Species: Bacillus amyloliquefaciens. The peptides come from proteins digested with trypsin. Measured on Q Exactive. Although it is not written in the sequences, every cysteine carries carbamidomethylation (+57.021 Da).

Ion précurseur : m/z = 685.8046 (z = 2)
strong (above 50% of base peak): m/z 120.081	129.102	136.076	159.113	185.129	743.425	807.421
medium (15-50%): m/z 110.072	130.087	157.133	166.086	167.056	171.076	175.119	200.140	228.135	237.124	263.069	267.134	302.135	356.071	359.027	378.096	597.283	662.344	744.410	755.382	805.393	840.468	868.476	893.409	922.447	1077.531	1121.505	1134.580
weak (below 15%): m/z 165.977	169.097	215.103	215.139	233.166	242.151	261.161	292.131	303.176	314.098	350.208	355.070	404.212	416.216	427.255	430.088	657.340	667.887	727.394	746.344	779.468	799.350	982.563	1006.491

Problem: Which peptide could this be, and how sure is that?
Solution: SVDM[Oxidation]DPIFM[Oxidation]QR 98%

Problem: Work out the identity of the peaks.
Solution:
120.081	imm F
159.113	a(2)
169.097	b(2)-H2O
175.119	y(1)
302.135	b(3)
303.176	y(2)
378.096	int DM[Oxidation]D
404.212	y(6)^2+
597.283	y(4)
743.425	y(6)-CH4SO
807.421	y(6)
922.447	y(7)

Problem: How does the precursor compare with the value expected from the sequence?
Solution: Error -4.4 ppm vs. calculated m/z 685.8076.